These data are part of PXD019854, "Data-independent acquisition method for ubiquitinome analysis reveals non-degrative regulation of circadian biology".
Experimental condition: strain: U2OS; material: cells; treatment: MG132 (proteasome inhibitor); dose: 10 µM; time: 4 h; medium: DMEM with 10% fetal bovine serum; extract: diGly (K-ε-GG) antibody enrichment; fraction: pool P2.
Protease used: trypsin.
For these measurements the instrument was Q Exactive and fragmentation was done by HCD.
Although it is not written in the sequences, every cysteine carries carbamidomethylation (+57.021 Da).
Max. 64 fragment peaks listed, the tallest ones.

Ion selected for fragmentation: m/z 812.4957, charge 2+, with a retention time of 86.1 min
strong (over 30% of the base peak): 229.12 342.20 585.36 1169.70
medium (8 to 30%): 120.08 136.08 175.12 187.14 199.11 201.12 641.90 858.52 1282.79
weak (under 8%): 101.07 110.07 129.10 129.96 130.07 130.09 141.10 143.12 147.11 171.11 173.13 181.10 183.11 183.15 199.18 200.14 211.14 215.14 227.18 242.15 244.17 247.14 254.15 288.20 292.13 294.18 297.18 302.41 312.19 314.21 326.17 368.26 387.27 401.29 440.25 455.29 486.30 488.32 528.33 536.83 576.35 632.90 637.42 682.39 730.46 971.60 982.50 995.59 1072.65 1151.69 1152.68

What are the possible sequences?
DLILPTIQK(+114.04)SLLR
Certainty: confident

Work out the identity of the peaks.
- y1, 175.12
- y2, 288.20
- y3, 401.29
- y4, 488.32
- y5, 730.46
- y6, 858.52
- y7, 971.60
- y7²⁺, 486.30
- y8, 1072.65
- y8²⁺, 536.83
- y9, 1169.70
- y9²⁺, 585.36
- y10, 1282.79
- y10²⁺, 641.90
- b2, 229.12
- b3, 342.20
- b4, 455.29
- y9-H2O, 1151.69
- y9-NH3, 1152.68
- y9-H2O²⁺, 576.35
- y10-H2O²⁺, 632.90
- a2, 201.12
- a3, 314.21
- internal PT-CO, 171.11
- internal PT-H2O, 181.10
- internal LP-CO, 183.15
- internal TI-CO, 187.14
- internal PT, 199.11
- internal LI-CO, 199.18
- internal LP, 211.14
- internal TI, 215.14
- internal LI, 227.18
- internal IQ, 242.15
- internal LPT-H2O, 294.18
- internal LPT, 312.19
- internal PTIQ, 440.25
- internal PTIQK(+114.04), 682.39
- immonium Q, 101.07